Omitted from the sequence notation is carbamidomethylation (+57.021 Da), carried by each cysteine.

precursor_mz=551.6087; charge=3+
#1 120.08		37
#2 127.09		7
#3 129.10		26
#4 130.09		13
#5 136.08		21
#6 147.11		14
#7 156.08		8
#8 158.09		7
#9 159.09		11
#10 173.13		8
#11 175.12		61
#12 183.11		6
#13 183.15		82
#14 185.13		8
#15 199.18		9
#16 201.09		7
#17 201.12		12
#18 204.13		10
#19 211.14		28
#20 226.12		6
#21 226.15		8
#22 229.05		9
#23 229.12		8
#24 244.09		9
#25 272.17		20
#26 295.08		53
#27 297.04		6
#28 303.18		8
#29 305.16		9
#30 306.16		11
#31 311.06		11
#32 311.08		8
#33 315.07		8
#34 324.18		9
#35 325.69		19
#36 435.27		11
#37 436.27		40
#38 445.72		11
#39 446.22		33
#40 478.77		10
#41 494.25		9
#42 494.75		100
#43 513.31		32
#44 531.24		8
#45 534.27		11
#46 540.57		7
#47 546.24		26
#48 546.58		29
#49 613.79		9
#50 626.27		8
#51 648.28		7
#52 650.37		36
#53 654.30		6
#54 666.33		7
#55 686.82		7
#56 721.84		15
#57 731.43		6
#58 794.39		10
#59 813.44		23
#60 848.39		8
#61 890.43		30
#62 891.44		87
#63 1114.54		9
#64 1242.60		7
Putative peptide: PLAEQDWYHGAIPR (almost certain)
PTMs: none
Molecular formula: C76H109N21O21
Precursor mass error: -3.9 ppm
Matched intensity: 33%
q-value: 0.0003
Protein's organism: Homo sapiens
Precursor neutral mass: 1651.804 Da
Residues whose order the peaks leave open: P1-L2, A3-E4, G10-I12
Assigned peaks: 175.12 y1; 272.17 y2; 513.31 y5; 650.37 y6; 325.69 y6²⁺; 813.44 y7; 1114.54 y9; 1242.60 y10; 721.84 y12²⁺; 211.14 b2; 654.30 b6; 158.09 y1-NH3; 626.27 b11-NH3²⁺; 183.15 a2; 136.08 imm(Y); 159.09 imm(W)

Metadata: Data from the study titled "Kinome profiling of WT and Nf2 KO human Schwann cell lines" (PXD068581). Origin (species): Homo sapiens. Experimental condition: strain: hTERT ipn02.3 2lambda Schwann cell line; material: cultured Schwann cells; genotype: NF2 knockout; clone: NF2 knockout clone 3; medium: DMEM with 10% fetal bovine serum; extract: multiplexed kinase inhibitor bead (MIB) enrichment. The sample was digested using trypsin. Spectra from Q Exactive HF, fragmentation method HCD.